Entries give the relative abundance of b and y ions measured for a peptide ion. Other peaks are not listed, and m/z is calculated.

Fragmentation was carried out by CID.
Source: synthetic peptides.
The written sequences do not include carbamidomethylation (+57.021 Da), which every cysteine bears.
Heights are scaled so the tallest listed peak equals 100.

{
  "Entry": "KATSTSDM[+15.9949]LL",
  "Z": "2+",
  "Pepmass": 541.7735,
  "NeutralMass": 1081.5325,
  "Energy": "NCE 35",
  "productMz": [200.139, 245.137, 245.186, 301.187, 346.167, 388.219, 392.221, 419.684, 476.226, 489.267, 507.248, 576.299, 594.280, 691.326, 695.328, 782.360, 838.361, 883.408, 951.445, 954.445],
  "I": [2, 14, 14, 8, 1, 6, 5, 23, 100, 13, 6, 8, 9, 7, 7, 8, 65, 5, 63, 1],
  "assignment": ["b2", "b5^2", "y2", "b3", "b7^2", "b4", "y3", "b8^2", "b9^2", "b5", "y4", "b6", "y5", "b7", "y6", "y7", "b8", "y8", "b9", "y9"]
}

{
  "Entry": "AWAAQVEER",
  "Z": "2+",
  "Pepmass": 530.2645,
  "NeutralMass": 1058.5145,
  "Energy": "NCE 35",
  "productMz": [175.119, 258.124, 304.162, 329.161, 400.198, 401.706, 433.204, 494.746, 627.325, 660.331, 731.368, 756.367, 802.405, 885.410],
  "I": [3, 40, 11, 20, 13, 4, 18, 5, 11, 24, 41, 6, 100, 3],
  "assignment": ["y1", "b2", "y2", "b3", "b4", "y7^2", "y3", "y8^2", "b6", "y5", "y6", "b7", "y7", "b8"]
}

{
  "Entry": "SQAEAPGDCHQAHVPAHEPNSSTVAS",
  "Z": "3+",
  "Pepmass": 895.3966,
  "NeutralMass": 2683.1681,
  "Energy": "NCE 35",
  "productMz": [276.155, 287.135, 377.203, 416.178, 464.235, 487.215, 527.206, 550.254, 551.267, 584.267, 598.781, 641.289, 648.315, 665.310, 695.284, 716.844, 744.818, 752.363, 756.316, 762.363, 793.344, 816.392, 828.863, 916.346, 961.914, 1022.451, 1028.464, 1050.961, 1053.405, 1067.461, 1196.554, 1252.501, 1290.070, 1295.623, 1389.560, 1488.628, 1503.719, 1768.836],
  "I": [1, 9, 1, 15, 1, 36, 1, 2, 4, 4, 1, 1, 3, 4, 18, 4, 47, 5, 11, 28, 7, 8, 8, 1, 76, 8, 5, 19, 6, 8, 100, 3, 2, 7, 3, 3, 1, 1],
  "assignment": ["y3", "b3", "y4", "b4", "y5", "b5", "b10^2", "y11^2", "y6", "b6", "y12^2", "b7", "y13^2", "y7", "b13^2", "y14^2", "b14^2", "y15^2", "b8", "y8", "b15^2", "y16^2", "b16^2", "b9", "b18^2", "y19^2", "y10", "y20^2", "b10", "b20^2", "y12", "b12", "b25^2", "y13", "b13", "b14", "y15", "y17"]
}

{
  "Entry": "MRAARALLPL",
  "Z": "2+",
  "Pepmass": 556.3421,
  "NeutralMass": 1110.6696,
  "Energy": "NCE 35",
  "productMz": [229.155, 288.149, 293.666, 329.184, 341.734, 342.239, 359.186, 377.253, 385.726, 412.771, 430.223, 442.268, 490.795, 490.822, 526.360, 586.324, 657.361, 682.461, 753.498, 770.445, 824.535, 883.529, 980.582, 980.636],
  "I": [100, 21, 13, 11, 2, 10, 3, 13, 36, 1, 5, 94, 54, 54, 4, 5, 2, 4, 48, 3, 63, 9, 1, 1],
  "assignment": ["y2", "b2", "b5^2", "b6^2", "y6^2", "y3", "b3", "y7^2", "b7^2", "y8^2", "b4", "b8^2", "b9^2", "y9^2", "y5", "b5", "b6", "y6", "y7", "b7", "y8", "b8", "b9", "y9"]
}

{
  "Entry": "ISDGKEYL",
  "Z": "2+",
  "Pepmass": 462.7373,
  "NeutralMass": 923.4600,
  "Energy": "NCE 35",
  "productMz": [132.102, 201.123, 251.137, 295.165, 305.166, 315.658, 316.150, 362.679, 373.172, 397.190, 406.195, 424.208, 501.267, 552.303, 609.324, 630.309, 724.351, 793.373, 811.383],
  "I": [1, 32, 1, 5, 1, 1, 4, 2, 1, 8, 4, 1, 2, 2, 15, 6, 100, 34, 54],
  "assignment": ["y1", "b2", "b5^2", "y2", "y5^2", "b6^2", "b3", "y6^2", "b4", "b7^2", "y7^2", "y3", "b5", "y4", "y5", "b6", "y6", "b7", "y7"]
}

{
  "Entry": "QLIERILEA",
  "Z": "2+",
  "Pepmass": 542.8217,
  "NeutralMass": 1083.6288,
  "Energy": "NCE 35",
  "productMz": [219.098, 242.150, 332.182, 355.234, 377.235, 422.250, 433.777, 445.266, 478.792, 484.277, 498.298, 601.367, 640.378, 730.409, 753.462, 843.493, 866.546, 956.578, 995.588],
  "I": [24, 13, 17, 11, 2, 5, 7, 4, 1, 18, 100, 11, 3, 27, 10, 35, 51, 2, 1],
  "assignment": ["y2", "b2", "y3", "b3", "b6^2", "y7^2", "b7^2", "y4", "y8^2", "b4", "b8^2", "y5", "b5", "y6", "b6", "y7", "b7", "y8", "b8"]
}

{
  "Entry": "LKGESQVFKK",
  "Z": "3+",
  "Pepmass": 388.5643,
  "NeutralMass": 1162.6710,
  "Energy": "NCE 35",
  "productMz": [138.108, 147.113, 150.108, 211.642, 214.629, 242.186, 258.145, 261.176, 275.208, 299.208, 322.174, 325.205, 368.721, 422.276, 428.250, 433.243, 445.243, 461.753, 509.290, 515.282, 521.345, 525.801, 643.341, 649.403, 736.435, 742.409, 865.478, 889.478, 922.499, 1017.573],
  "I": [1, 3, 1, 1, 1, 10, 2, 3, 3, 3, 4, 1, 14, 24, 3, 1, 2, 100, 3, 3, 17, 46, 8, 1, 3, 1, 1, 1, 1, 1],
  "assignment": ["y2^2", "y1", "b3^2", "y3^2", "b4^2", "b2", "b5^2", "y4^2", "y2", "b3", "b6^2", "y5^2", "y6^2", "y3", "b4", "y7^2", "b8^2", "y8^2", "b9^2", "b5", "y4", "y9^2", "b6", "y5", "y6", "b7", "y7", "b8", "y8", "b9"]
}

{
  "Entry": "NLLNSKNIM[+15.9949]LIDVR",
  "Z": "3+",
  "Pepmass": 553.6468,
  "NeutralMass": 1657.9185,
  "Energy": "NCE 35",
  "productMz": [175.119, 195.111, 228.134, 251.653, 274.187, 308.195, 335.698, 341.218, 381.713, 389.214, 392.719, 438.255, 449.261, 455.261, 502.298, 522.779, 542.293, 559.324, 579.321, 602.840, 615.382, 635.863, 659.861, 670.388, 693.376, 716.403, 742.911, 762.418, 772.945, 784.431, 875.502, 897.515, 989.545, 1044.551, 1117.640, 1157.635],
  "I": [1, 1, 7, 1, 10, 1, 1, 9, 1, 2, 1, 1, 1, 1, 3, 3, 4, 1, 5, 6, 4, 4, 34, 1, 8, 100, 1, 3, 1, 1, 1, 1, 1, 1, 1, 1],
  "assignment": ["y1", "y3^2", "b2", "y4^2", "y2", "y5^2", "b6^2", "b3", "y6^2", "y3", "b7^2", "y7^2", "b8^2", "b4", "y4", "b9^2", "b5", "y9^2", "b10^2", "y10^2", "y5", "b11^2", "y11^2", "b6", "b12^2", "y12^2", "b13^2", "y6", "y13^2", "b7", "y7", "b8", "y8", "b9", "y9", "b10"]
}

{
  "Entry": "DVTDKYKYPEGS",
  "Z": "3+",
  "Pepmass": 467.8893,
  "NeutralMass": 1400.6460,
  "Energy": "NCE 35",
  "productMz": [163.071, 215.103, 280.140, 292.114, 316.150, 361.671, 389.167, 422.198, 425.719, 431.177, 486.245, 507.251, 543.759, 552.230, 555.777, 559.272, 594.283, 620.298, 643.817, 648.809, 680.325, 722.336, 843.388, 850.430, 1013.494, 1086.510],
  "I": [3, 21, 1, 1, 1, 1, 2, 3, 4, 3, 1, 3, 3, 3, 2, 2, 100, 41, 1, 32, 1, 1, 1, 1, 1, 1],
  "assignment": ["y2", "b2", "b5^2", "y3", "b3", "b6^2", "y4", "y7^2", "b7^2", "b4", "y8^2", "b8^2", "y9^2", "y5", "b9^2", "b5", "y10^2", "b10^2", "y11^2", "b11^2", "y6", "b6", "y7", "b7", "b8", "y9"]
}